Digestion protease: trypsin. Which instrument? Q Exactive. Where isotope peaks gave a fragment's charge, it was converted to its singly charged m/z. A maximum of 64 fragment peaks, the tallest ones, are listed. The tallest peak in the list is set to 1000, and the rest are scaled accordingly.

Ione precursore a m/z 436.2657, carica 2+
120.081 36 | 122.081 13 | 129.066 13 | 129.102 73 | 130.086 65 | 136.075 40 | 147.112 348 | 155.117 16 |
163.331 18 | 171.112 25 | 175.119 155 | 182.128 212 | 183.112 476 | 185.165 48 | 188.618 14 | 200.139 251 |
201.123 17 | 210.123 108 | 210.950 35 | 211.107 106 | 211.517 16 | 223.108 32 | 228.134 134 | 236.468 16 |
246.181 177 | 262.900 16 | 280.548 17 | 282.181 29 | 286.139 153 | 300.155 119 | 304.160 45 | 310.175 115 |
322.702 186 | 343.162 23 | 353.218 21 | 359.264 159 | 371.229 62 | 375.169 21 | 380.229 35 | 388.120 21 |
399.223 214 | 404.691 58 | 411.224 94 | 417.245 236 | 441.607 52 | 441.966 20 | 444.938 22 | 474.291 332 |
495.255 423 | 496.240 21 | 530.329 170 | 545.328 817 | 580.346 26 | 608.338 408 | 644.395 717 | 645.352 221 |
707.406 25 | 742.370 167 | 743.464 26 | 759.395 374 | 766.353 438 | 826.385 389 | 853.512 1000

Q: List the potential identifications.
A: QVVADLVK
Est. probability: 0.99

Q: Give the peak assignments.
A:
m/z 545.328: y5
m/z 644.395: y6
m/z 495.255: b5-H2O
m/z 608.338: b6-H2O
m/z 147.112: y1
m/z 474.291: y4
m/z 200.139: a2
m/z 399.223: internal VADL
m/z 322.702: y6²⁺
m/z 246.181: y2
m/z 359.264: y3
m/z 286.139: internal VAD
m/z 228.134: b2
m/z 300.155: internal ADL
m/z 310.175: b3-NH3
m/z 210.123: b2-H2O
m/z 211.107: b2-NH3
m/z 129.102: y1-H2O
m/z 130.086: y1-NH3
m/z 380.229: b4-H2O
m/z 743.464: y7
m/z 707.406: b7-H2O
m/z 171.112: internal VA
m/z 496.240: b5-NH3

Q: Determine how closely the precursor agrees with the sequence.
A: Against the calculated m/z of 436.2660, the error is -0.7 ppm.